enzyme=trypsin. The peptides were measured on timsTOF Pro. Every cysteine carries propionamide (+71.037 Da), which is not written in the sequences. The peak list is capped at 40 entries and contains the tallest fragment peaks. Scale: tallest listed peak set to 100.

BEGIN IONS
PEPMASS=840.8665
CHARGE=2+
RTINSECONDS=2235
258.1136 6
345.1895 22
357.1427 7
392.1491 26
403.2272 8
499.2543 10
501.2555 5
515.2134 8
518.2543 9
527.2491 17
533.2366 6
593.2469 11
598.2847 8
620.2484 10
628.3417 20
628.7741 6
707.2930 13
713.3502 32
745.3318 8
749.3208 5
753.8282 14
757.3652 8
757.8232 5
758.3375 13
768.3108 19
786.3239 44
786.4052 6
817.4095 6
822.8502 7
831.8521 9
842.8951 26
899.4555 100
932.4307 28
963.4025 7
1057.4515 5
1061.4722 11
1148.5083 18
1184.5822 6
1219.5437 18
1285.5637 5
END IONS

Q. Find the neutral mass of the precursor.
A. The m/z less the proton mass (1.00728), all multiplied by 2, is 1679.718 Da.

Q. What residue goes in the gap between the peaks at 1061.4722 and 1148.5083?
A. Between the peaks lies a gap of 87.0361, matching serine (S), for which the residue mass is 87.0320.

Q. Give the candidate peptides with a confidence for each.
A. SSTGEASEN(deam)GLEDIDR
Match confidence: 98%
Lower-ranked matches: none

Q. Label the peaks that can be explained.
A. 403.2272 -> y3; 515.2134 -> b6-H2O; 518.2543 -> y4; 620.2484 -> b7; 753.8282 -> y14^2; 817.4095 -> y7; 831.8521 -> precursor-H2O^2; 932.4307 -> y8; 1061.4722 -> y9; 1148.5083 -> y10; 1219.5437 -> y11

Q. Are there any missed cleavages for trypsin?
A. Zero missed sites.

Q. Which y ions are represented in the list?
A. y3, y4, y7, y8, y9, y10, y11 and y14.